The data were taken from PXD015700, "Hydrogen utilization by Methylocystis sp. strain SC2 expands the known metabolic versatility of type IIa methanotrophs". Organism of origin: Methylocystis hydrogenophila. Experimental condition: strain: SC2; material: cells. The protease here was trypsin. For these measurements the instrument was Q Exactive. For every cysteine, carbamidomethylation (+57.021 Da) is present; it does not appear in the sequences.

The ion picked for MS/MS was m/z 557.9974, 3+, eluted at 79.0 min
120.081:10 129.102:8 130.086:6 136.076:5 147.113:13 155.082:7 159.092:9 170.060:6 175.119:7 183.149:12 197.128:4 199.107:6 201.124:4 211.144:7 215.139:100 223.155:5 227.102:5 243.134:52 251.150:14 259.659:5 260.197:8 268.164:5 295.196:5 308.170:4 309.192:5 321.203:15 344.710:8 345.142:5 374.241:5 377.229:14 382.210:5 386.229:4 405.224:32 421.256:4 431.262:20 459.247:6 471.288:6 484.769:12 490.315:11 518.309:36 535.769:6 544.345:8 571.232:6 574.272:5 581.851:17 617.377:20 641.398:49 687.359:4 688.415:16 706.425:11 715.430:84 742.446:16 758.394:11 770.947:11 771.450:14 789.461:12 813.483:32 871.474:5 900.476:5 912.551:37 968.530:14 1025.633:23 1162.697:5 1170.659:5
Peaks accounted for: y1 (147.11); y2 (260.20); y3 (374.24); y4 (431.26); y5 (544.35); y6 (641.40); y6++ (321.20); y7 (742.45); y8 (813.48); y9 (912.55); y10 (1025.63); y11 (1162.70); y11++ (581.85); y14++ (715.43); b2 (243.13); y1-H2O (129.10); y1-NH3 (130.09); y14-H2O++ (706.43); y15-H2O++ (770.95); a2 (215.14); int. PG (155.08); int. PI-CO (183.15); int. TP (199.11); int. PI (211.14); int. LH-CO (223.16); int. EP (227.10); int. LH (251.15); int. PGL (268.16); int. GLH (308.17); int. PIGN (382.21); int. PGLH (405.22); int. GLHL (421.26); int. PGLHL (518.31); int. PGLHLV (617.38); y15-H2O++ iso1 (771.45)
Interpretation: IEPGLHLVATPIGNLK
Match confidence: almost certain, 99%
Matched intensity: 76%
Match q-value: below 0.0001
Protein match: Ribosomal RNA small subunit methyltransferase I (rsmI, A0ABX6EE28)
Protein positions: 25-40
Residues whose order the peaks leave open: I1-E2, P3-L5